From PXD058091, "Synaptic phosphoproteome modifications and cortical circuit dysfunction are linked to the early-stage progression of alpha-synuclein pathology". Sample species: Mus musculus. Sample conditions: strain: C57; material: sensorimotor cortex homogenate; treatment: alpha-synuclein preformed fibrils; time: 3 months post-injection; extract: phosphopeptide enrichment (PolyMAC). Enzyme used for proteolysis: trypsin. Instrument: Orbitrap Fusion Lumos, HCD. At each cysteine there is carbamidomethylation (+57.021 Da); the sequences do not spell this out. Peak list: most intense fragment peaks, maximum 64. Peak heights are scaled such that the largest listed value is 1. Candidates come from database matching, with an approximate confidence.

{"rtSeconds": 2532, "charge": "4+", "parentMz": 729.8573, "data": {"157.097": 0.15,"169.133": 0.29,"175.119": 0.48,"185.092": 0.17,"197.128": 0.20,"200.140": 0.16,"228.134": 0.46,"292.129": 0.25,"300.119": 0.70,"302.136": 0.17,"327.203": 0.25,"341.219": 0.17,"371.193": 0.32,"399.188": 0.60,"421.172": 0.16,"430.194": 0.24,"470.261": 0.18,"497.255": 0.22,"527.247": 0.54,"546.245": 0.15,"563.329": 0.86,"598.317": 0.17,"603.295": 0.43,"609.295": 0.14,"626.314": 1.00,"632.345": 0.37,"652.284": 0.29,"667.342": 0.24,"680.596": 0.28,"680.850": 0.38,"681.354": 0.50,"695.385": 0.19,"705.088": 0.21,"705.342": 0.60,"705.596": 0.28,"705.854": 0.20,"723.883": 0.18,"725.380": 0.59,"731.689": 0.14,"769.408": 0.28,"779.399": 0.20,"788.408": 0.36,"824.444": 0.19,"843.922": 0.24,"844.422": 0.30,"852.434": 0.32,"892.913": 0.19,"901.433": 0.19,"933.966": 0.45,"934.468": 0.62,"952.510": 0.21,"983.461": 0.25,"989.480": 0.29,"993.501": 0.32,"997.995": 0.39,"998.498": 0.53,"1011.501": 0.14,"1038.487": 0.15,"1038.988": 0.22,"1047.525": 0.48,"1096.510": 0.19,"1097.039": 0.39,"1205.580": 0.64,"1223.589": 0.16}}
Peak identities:
175.119  y1
563.329  y4
546.245  y8^2
652.284  y10^2
901.433  y14^2
1096.510  y17^2
705.088  y23^4
197.128  b2
399.188  b4
626.314  b6
725.380  b7
824.444  b8
952.510  b9
632.345  y5-H3PO4
769.408  y6-H3PO4
993.501  y8-H3PO4
497.255  y8-H3PO4^2
1205.580  y10-H3PO4
603.295  y10-H3PO4^2
667.342  y11-H3PO4^2
723.883  y12-H3PO4^2
788.408  y13-H3PO4^2
852.434  y14-H3PO4^2
892.913  y14-NH3^2
933.966  y15-H3PO4^2
997.995  y16-H3PO4^2
1047.525  y17-H3PO4^2
609.295  b6-NH3
169.133  a2
371.193  a4
598.317  a6
157.097  int. PS-CO
185.092  int. PS
200.140  int. VQ-CO
228.134  int. VQ
292.129  int. QY
300.119  int. PSD
302.136  int. SDV
327.203  int. VQV
421.172  int. YQE
430.194  int. SDVQ
527.247  int. PSDVQ
705.342  y23^4 iso1
705.596  y23^4 iso2
934.468  y15-H3PO4^2 iso1
998.498  y16-H3PO4^2 iso1
Ranked matches: {"VPSDVQVVQYQELKPDHSHS(+79.97)PYKR": 0.98}
Modified residues: phosphorylation on S20
Elemental formula: C126H195N36O42P
Theoretical neutral mass: 2915.3967 Da
Protein: Multiple C2 and transmembrane domain-containing protein 1 (Mctp1, E9PV86)
Order not shown by the fragments: S3-D4, V5-Q6, Q11-K14, P15-D16, H17-S20, P21-K23